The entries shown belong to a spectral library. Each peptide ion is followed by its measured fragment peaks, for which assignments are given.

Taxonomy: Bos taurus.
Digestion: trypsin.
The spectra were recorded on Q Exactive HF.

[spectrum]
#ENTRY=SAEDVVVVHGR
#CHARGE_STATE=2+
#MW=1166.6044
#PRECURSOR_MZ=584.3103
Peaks
666.404,100 (y6)
567.336,76 (y5)
159.077,56 (b2)
468.269,48 (y4)
403.146,38 (b4)
131.082,38 (a2)
369.200,33 (y3)
565.310,30
694.353,30
880.501,29 (y8)
245.077,26 (ED internal)
765.472,24 (y7)
102.055,20 (immonium E)
502.215,20 (b5)
232.141,16 (y2)
288.120,15 (b3)
1009.542,14 (y9)
402.246,14
175.120,13 (y1)
474.220,13 (a5)
484.205,13 (b5-H2O)
227.067,13 (ED-H2O internal)
566.255,11
439.145,10
823.395,10
505.275,10 (y9(2+))
924.440,9
385.136,9 (b4-H2O)
601.287,8 (b6)
316.114,8 (AED internal)
344.147,8 (EDV internal)
84.081,8
199.071,8
84.045,7 (immonium E-H2O)
327.131,7
328.115,7
231.097,7
217.083,6 (ED-CO internal)
310.103,6
240.134,6
496.274,6 (y9-H2O(2+))
805.383,6
457.193,5
341.182,5
456.209,5
288.204,5
187.108,5 (DV-CO internal)
212.963,5
443.214,5 (EDVV internal)
483.221,5
549.230,4
284.172,4 (y5(2+))
215.104,4 (DV internal)
383.240,4 (y7(2+))
323.172,4
333.706,4 (y6(2+))
129.103,4
86.097,4
567.248,4
700.350,4 (b7)
181.061,4
649.378,4 (y6-NH3)
368.192,4
342.166,4
Probability correct: 99%

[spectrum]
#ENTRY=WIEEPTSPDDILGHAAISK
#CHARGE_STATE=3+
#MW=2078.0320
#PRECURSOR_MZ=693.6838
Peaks
272.175,100 (a2)
761.396,57 (y15(2+))
1236.655,37 (y12)
255.149,34
683.382,26 (y7)
1061.586,26
159.092,23 (immonium W)
796.468,21 (y8)
300.169,21 (b2)
234.145,20 (y2)
618.831,19 (y12(2+))
233.131,18
662.346,18 (y13(2+))
268.129,13 (PTS-H2O internal)
665.331,12
283.144,12
399.223,10 (DILG internal)
251.150,10
200.143,10
187.086,10
546.295,10
273.182,10
816.906,10 (y16-H2O(2+))
1323.684,9 (y13)
429.212,9 (b3)
170.060,9
328.113,8 (PDD internal)
752.385,8 (y15-H2O(2+))
171.113,8 (LG internal)
199.108,8 (PT internal)
227.154,8
286.139,8 (PTS internal)
147.113,8 (y1)
684.376,8
909.543,8 (y9)
945.509,7
626.358,7 (y6)
588.289,7
259.092,7 (EE internal)
1024.565,7 (y10)
418.265,7 (y4)
412.185,7
629.324,6
613.249,6 (PTSPDD internal)
169.133,6
531.294,6
1003.521,6
398.217,6
653.341,6 (y13-H2O(2+))
181.097,6 (PT-H2O internal)
647.285,6
489.301,6 (y5)
1090.550,6
213.087,6 (PD internal)
580.249,6
730.451,6
347.229,5 (y3)
1424.717,5
881.432,5 (y17-H2O(2+))
872.441,5
865.465,5
601.335,5
607.651,5
1521.794,5 (y15)
Probability correct: 99%

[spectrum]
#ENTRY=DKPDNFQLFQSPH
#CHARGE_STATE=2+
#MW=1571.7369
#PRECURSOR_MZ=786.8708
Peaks
129.102,100
829.416,80
253.128,75 (y2)
156.077,71 (y1)
758.382,69
631.231,55
226.118,51 (b2-H2O)
942.497,51
665.310,46 (y11(2+))
235.119,43 (y2-H2O)
1025.539,41
413.165,41
466.190,40
395.154,40
951.469,39
312.118,39
185.165,38
484.199,35
213.159,32
1329.618,31 (y11)
615.284,30 (y5)
136.075,30
340.159,28 (y3)
1096.574,26
1089.531,24
1330.603,23
175.118,22
110.071,20 (immonium H)
778.362,20 (p-NH3(2+))
755.379,19
728.372,19 (y6)
744.324,18
209.092,18
120.080,18 (immonium F)
443.251,17
777.865,17 (p-H2O(2+))
528.263,16
327.129,16 (PDN internal)
437.250,16
1160.571,16
244.128,16 (b2)
212.974,16
147.112,16
729.366,15 (y12(2+))
754.866,15
715.341,15 (PDNFQL internal)
838.415,15 (y7-H2O)
385.169,15
769.366,14
213.086,14
1060.475,14
602.256,14 (PDNFQ internal)
845.376,13 (b7)
990.460,13
508.291,13
474.198,12 (PDNF internal)
698.305,12
468.222,12 (y4)
1106.513,12
438.194,12 (b4-H2O)
1003.507,12 (y8)
197.091,12
244.093,12
338.179,12
Probability correct: 99%

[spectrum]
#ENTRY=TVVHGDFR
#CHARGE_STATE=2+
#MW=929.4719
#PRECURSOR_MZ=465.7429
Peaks
322.187,100 (y2)
173.128,88 (a2)
316.151,70 (y5(2+))
136.076,67
72.081,57 (immonium V)
201.123,54 (b2)
86.097,40
365.686,35 (y6(2+))
730.359,35 (y6)
175.120,34 (y1)
110.072,33 (immonium H)
631.289,33 (y5)
129.102,32
70.066,30
494.232,30 (y4)
84.082,29
147.112,27
143.117,25
433.740,22
456.280,20
457.240,20
102.055,19
237.133,19 (VH internal)
348.118,18
310.114,18 (HGD internal)
204.134,17
171.112,15
120.081,15 (immonium F)
84.045,14
130.087,13
159.091,12
175.071,12
147.076,12
303.566,11
609.301,11 (b6)
129.065,10
409.185,10 (VHGD internal)
112.087,9 (immonium R-NH3)
101.071,9
514.261,9
216.098,8
185.055,8
197.129,8
729.409,8
74.060,7 (a1)
434.227,7
197.093,7
166.061,7
159.113,7
115.087,7
300.190,7 (b3)
352.203,7
157.108,7 (y1-H2O)
322.230,7
756.388,6
244.093,6
523.145,6
553.936,6
653.327,6
181.062,6
169.526,5
65.539,5
127.927,5
117.009,5
Probability correct: 95%